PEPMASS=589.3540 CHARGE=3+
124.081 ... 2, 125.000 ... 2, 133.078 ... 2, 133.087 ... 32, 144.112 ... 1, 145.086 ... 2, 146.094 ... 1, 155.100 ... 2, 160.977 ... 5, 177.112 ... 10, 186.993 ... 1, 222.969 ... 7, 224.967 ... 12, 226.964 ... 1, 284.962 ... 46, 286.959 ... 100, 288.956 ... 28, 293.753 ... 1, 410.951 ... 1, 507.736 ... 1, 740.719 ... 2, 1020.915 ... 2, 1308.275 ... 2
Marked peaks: no ion series assigned
Possible identities: unknown

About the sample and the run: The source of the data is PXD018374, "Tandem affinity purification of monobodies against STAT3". The origin of the sample is Homo sapiens. MS used: Q Exactive.